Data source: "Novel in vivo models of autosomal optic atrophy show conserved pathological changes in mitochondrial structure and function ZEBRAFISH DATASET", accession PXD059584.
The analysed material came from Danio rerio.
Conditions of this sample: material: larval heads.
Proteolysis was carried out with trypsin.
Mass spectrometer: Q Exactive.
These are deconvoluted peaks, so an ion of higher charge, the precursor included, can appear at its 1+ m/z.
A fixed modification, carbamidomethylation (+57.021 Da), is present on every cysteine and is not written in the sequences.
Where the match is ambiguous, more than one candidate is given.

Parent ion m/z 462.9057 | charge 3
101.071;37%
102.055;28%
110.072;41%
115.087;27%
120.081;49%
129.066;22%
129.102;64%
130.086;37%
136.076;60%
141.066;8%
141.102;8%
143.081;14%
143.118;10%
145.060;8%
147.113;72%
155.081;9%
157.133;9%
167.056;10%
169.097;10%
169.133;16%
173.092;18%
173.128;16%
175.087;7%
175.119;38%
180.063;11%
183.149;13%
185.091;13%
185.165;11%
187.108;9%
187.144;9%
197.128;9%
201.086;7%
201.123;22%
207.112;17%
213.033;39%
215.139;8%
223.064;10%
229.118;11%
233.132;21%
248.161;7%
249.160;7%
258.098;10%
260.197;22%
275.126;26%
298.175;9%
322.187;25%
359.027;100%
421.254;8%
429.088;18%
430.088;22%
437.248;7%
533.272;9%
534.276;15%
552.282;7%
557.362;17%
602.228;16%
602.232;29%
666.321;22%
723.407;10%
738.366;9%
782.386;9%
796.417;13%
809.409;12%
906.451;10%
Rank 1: HHPDDVEPSLLK
Confidence: 0.99
Chemical formula: C61H95N17O20
Monoisotopic mass: 1385.6939 Da
Precursor error: +1.0 ppm
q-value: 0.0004
Neutral mass: 1385.695 Da
Residues the ladder does not order: P3-D5, V6-E7, P8-S9
Marked peaks:
101.071;37% unassigned
102.055;28% immonium E
110.072;41% immonium H
115.087;27% unassigned
120.081;49% unassigned
129.066;22% unassigned
129.102;64% y1-H2O
130.086;37% y1-NH3
136.076;60% unassigned
141.066;8% unassigned
141.102;8% unassigned
143.081;14% unassigned
143.118;10% unassigned
145.060;8% unassigned
147.113;72% y1
155.081;9% unassigned
157.133;9% unassigned
167.056;10% unassigned
169.097;10% unassigned
169.133;16% unassigned
173.092;18% unassigned
173.128;16% unassigned
175.087;7% unassigned
175.119;38% unassigned
180.063;11% unassigned
183.149;13% unassigned
185.091;13% unassigned
185.165;11% unassigned
187.108;9% unassigned
187.144;9% y3^2
197.128;9% unassigned
201.086;7% unassigned
201.123;22% unassigned
207.112;17% unassigned
213.033;39% unassigned
215.139;8% unassigned
223.064;10% unassigned
229.118;11% unassigned
233.132;21% unassigned
248.161;7% unassigned
249.160;7% unassigned
258.098;10% unassigned
260.197;22% y2
275.126;26% b2
298.175;9% unassigned
322.187;25% unassigned
359.027;100% unassigned
421.254;8% unassigned
429.088;18% unassigned
430.088;22% unassigned
437.248;7% unassigned
533.272;9% unassigned
534.276;15% unassigned
552.282;7% unassigned
557.362;17% y5
602.228;16% unassigned
602.232;29% b5
666.321;22% unassigned
723.407;10% unassigned
738.366;9% unassigned
782.386;9% unassigned
796.417;13% unassigned
809.409;12% unassigned
906.451;10% unassigned